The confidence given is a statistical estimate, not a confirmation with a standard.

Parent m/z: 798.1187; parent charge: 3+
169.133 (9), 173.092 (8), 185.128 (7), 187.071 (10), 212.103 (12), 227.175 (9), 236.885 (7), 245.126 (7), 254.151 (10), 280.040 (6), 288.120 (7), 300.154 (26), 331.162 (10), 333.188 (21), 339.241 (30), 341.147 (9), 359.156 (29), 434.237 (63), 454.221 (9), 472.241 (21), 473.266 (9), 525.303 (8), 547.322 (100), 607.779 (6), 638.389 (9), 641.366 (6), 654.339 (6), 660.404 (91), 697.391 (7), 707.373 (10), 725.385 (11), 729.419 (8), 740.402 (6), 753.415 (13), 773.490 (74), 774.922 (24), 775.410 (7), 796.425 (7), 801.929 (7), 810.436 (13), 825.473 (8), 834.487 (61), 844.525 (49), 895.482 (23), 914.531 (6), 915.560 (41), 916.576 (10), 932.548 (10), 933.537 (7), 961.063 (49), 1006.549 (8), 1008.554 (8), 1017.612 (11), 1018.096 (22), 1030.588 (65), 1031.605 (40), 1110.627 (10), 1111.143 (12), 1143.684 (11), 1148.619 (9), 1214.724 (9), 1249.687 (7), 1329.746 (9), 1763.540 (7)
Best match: ATGELGPVPLKDALDAALLLTASR
Match confidence: high, 99%
Calculated monoisotopic mass: 2391.3373 Da
Precursor mass error: -1.3 ppm
Matched intensity: 80%
Bonds covered: 17 of 23
From protein: histidine kinase (Pden_4764, A1BBD1)
Residues: 408-431
Measured neutral mass: 2391.334 Da
Stretches of unproven order: A1-T2, G3-E4, P7-V8, P9-L10, A22-R24
Matched peaks:
| m/z | ion |
|---|---|
| 333.19 | y3 |
| 434.24 | y4 |
| 547.32 | y5 |
| 660.40 | y6 |
| 773.49 | y7 |
| 844.53 | y8 |
| 915.56 | y9 |
| 1030.59 | y10 |
| 1143.68 | y11 |
| 1214.72 | y12 |
| 1329.75 | y13 |
| 729.42 | y14++ |
| 834.49 | y16++ |
| 932.55 | y18++ |
| 961.06 | y19++ |
| 1017.61 | y20++ |
| 1110.63 | y22++ |
| 173.09 | b2 |
| 359.16 | b4 |
| 472.24 | b5 |
| 725.39 | b8 |
| 1249.69 | b13 |
| 774.92 | b16++ |
| 810.44 | b17++ |
| 245.13 | y2-NH3 |
| 825.47 | y16-H2O++ |
| 212.10 | b3-H2O |
| 341.15 | b4-H2O |
| 707.37 | b8-H2O |
| 801.93 | b17-NH3++ |
| 331.16 | a4 |
| 697.39 | a8 |
| 185.13 | AL internal |
| 187.07 | GE internal |
| 227.18 | LL internal |
| 254.15 | GPV internal |
| 288.12 | TGE internal |
| 300.15 | GEL internal |
| 339.24 | PLK internal |
| 525.30 | PLKDA internal |
| 638.39 | PLKDAL internal |

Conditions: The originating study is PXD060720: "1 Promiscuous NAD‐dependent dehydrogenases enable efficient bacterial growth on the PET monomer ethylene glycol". Species: Paracoccus denitrificans SD1. Sample conditions: material: cells. Protease: trypsin. The fragmentation method was HCD, and the measurements were made on Orbitrap Exploris 480.